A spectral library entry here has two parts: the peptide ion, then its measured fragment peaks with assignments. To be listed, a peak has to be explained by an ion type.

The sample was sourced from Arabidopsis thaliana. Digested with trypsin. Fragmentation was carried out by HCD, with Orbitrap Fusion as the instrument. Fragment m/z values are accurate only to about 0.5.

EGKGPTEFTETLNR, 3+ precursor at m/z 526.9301
289.16|28 "y2+"
402.35|30 "y3+"
503.32|100 "y4+"
504.26|27 "y4+ iso1"
589.46|8 "b11++"
614.31|11 "y5-H2O+"
615.32|12 "y5-NH3+"
632.34|85 "y5+"
633.27|32 "y5+ iso1"
699.28|28 "b7+"
715.41|19 "y6-H2O+"
733.40|99 "y6+"
734.40|44 "y6+ iso1"
828.43|8 "b8-H2O+"
846.32|18 "b8+"
Posterior probability: 0.99

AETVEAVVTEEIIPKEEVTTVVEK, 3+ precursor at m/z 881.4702
201.04|63 "b2+"
258.13|9 "y2-H2O+"
276.18|14 "y2+"
284.15|50 "b3-H2O+"
302.09|38 "b3+"
375.22|11 "y3+"
383.16|29 "b4-H2O+"
401.26|18 "b4+"
512.26|16 "b5-H2O+"
581.29|9 "y10++"
583.30|25 "b6-H2O+"
584.11|10 "b6-H2O+ iso1"
601.22|8 "b6+"
629.85|36 "y11++"
682.32|10 "b7-H2O+"
700.35|10 "b7+"
922.42|13 "y16++"
972.29|57 "y17++"
1021.90|48 "y18++"
1033.53|10 "y9+"
1057.33|54 "y19++"
1112.67|18 "y20-H2O++"
1121.52|47 "y20++"
1171.61|16 "y21++"
1222.02|11 "y22++"
1258.68|100 "y11+"
1259.62|61 "y11+ iso1"
1371.70|18 "y12+"
1372.82|13 "y12+ iso1"
Posterior probability: 0.99

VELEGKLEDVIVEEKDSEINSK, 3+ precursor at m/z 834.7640
201.11|54 "a2+"
229.06|100 "b2+"
234.14|29 "y2+"
342.24|26 "b3+"
348.22|19 "y3+"
461.17|26 "y4+"
557.01|23 "b10++"
639.25|26 "y11++ or b6-NH3+"
677.35|34 "y6+"
678.40|19 "y6+ iso1"
759.14|96 "y20+++"
792.36|51 "y7+"
793.36|21 "y7+ iso1"
801.79|21 "y21+++"
828.98|38 "p-H2O+++"
867.41|19 "y15++"
920.42|28 "y8+"
923.93|36 "y16++"
1013.49|24 "b9+"
1016.46|29 "y18++"
1049.55|38 "y9+"
1050.42|20 "y9+ iso1"
1081.29|44 "y19++"
1112.55|52 "b10+"
1113.64|33 "b10+ iso1"
1178.54|39 "y10+"
1179.50|36 "y10+ iso1"
1225.60|30 "b11+"
1277.61|34 "y11+"
1278.47|22 "y11+ iso1"
Posterior probability: 0.99

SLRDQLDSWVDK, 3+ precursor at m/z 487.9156
236.56|6 "b4++"
244.16|10 "y2-H2O+"
245.11|20 "y2-NH3+"
262.09|36 "y2+"
357.21|8 "b3+ or b6++"
361.20|52 "y3+"
362.34|9 "y3+ iso1"
472.25|32 "b4+"
473.36|11 "b4+ iso1"
547.21|31 "y4+"
548.36|7 "y4+ iso1"
572.29|17 "a5+"
583.28|10 "b5-NH3+"
600.35|100 "b5+"
601.03|13 "b10++"
634.34|30 "y5+"
713.41|13 "b6+"
749.36|75 "y6+"
750.32|40 "y6+ iso1"
828.42|16 "b7+"
Posterior probability: 0.99